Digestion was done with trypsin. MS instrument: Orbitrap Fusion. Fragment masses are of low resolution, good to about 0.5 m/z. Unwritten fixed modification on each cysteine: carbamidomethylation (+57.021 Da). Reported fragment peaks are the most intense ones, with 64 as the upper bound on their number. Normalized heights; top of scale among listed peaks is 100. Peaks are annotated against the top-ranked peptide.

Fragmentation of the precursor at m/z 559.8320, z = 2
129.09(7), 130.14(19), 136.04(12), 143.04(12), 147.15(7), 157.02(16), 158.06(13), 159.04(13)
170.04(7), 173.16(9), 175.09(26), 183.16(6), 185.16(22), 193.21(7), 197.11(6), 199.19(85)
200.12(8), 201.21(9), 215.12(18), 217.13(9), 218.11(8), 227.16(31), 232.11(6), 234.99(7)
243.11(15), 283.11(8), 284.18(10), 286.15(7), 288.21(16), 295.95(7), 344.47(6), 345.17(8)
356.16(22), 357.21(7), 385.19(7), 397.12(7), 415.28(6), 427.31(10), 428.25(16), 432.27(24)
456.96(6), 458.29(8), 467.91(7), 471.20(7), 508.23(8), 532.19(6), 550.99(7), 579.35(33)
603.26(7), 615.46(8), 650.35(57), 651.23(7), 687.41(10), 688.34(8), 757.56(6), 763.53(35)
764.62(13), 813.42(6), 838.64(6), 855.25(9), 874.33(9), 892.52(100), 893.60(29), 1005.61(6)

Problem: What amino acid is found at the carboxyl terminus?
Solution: Residue: arginine (R).

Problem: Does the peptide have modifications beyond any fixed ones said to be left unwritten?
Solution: No modifications to list.

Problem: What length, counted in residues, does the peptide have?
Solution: 10 amino acid residues.

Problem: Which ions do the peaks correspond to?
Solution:
175.09 y1 +R
232.11 y2 +G
345.17 y3 +L
432.27 y4 +S
579.35 y5 +F
650.35 y6 +A
763.53 y7 +L
892.52 y8 +E
1005.61 y9 +I
227.16 b2 +LI
356.16 b3 +E
687.41 b6 +LAF
157.02 y1-H2O
215.12 y2-NH3
415.28 y4-NH3
199.19 a2
550.99 p-H2O²⁺
357.21 b3 iso1
651.23 y6 iso1
764.62 y7 iso1
893.60 y8 iso1

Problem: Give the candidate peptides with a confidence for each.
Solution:
1. LIELAFSLGR (confidence 99%)

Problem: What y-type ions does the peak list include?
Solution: y1, y2, y3, y4, y5, y6, y7, y8 and y9.

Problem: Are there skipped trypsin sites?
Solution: Zero.